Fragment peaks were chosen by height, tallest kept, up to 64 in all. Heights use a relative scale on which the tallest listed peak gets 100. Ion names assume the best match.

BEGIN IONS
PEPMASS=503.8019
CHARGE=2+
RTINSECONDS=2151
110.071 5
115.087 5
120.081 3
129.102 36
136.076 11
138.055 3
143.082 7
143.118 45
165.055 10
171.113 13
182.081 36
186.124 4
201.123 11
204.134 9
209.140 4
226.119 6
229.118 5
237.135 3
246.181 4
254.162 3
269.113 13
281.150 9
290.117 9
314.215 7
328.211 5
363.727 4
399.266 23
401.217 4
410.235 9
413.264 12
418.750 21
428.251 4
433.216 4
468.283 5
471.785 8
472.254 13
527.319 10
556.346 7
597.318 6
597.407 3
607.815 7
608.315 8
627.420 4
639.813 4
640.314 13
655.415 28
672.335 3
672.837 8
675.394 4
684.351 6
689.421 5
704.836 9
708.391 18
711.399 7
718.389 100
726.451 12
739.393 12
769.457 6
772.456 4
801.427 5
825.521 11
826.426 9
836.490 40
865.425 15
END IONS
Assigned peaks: y(1) (182.081), y(2) (281.150), y(6) (708.391), y(7) (836.490), y(7)(2+) (418.750), y(8)(2+) (468.283), b(2) (171.113), b(6) (597.407), b(7) (726.451), b(7)(2+) (363.727), b(8) (825.521), b(8)(2+) (413.264), y(7)-NH3(2+) (410.235), a(2) (143.118), internal GKIE (428.251), imm(Y) (136.076)
Top candidate: AVKGKIEVY
ID confidence: 0.99
Could also be: none in contention
Modifications: none | Elemental formula: C47H79N11O13 | Intensity explained: 34% | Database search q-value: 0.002 | Observed mass: 1005.589 Da | Residues the ladder does not order: G4-I6
Looks chimeric with: AAM[Oxidation]PRPVSY, charge 2, m/z 504.25; its peaks: b(2) (143.082), y(2) (269.113), b(3) (290.117), y(6) (718.389), b(7) (739.393), b(8) (826.426), y(7) (865.425)

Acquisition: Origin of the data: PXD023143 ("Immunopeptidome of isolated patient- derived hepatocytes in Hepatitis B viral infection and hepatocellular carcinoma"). The biological material was derived from Homo sapiens. Sample details: extract: HLA-I bound peptides (immunoprecipitation). Keep in mind that nobody digested this sample with a protease before measuring it. Spectra were recorded on Orbitrap Fusion Lumos using HCD fragmentation.